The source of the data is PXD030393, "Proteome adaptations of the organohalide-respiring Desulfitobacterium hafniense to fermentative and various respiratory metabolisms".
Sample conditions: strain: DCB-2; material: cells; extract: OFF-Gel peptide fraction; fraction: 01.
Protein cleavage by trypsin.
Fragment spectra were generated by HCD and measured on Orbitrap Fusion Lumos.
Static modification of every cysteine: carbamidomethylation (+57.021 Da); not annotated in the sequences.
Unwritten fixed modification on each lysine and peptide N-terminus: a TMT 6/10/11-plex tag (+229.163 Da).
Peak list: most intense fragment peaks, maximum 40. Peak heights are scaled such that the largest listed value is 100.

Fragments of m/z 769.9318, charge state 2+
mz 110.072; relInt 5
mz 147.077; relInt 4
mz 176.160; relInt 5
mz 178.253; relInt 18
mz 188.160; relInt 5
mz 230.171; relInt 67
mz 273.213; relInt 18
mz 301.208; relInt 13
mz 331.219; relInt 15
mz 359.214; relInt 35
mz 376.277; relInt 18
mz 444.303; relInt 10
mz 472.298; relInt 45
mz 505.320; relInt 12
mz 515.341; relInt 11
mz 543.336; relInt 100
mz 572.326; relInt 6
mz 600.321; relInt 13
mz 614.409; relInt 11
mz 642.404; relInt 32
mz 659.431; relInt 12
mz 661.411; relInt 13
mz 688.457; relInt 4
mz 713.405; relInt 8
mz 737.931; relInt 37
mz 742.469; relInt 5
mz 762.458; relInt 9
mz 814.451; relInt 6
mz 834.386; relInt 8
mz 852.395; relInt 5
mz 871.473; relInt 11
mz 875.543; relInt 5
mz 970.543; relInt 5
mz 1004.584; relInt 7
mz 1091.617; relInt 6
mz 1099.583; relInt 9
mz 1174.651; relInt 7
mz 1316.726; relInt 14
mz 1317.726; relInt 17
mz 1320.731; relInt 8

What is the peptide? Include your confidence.
AM[Oxidation]SELTGVEK 0.99

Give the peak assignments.
230.171	tag ion
273.213	a(1)
301.208	b(1)
376.277	y(1)
505.320	y(2)
600.321	b(4)-CH4SO
661.411	y(4)
713.405	b(5)-CH4SO
737.931	p-CH4SO++
762.458	y(5)
814.451	b(6)-CH4SO
871.473	b(7)-CH4SO
875.543	y(6)
970.543	b(8)-CH4SO
1004.584	y(7)
1091.617	y(8)
1099.583	b(9)-CH4SO
1174.651	y(9)-CH4SO

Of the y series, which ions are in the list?
y1, y2, y4, y5, y6, y7 and y8.

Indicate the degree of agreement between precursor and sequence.
A theoretical m/z of 769.9286 puts the error at +4.1 ppm.

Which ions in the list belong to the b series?
b1.

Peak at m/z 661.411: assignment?
Ion y(4) is the peak at m/z 661.411: the last 4 residues (GVEK), charge 1+.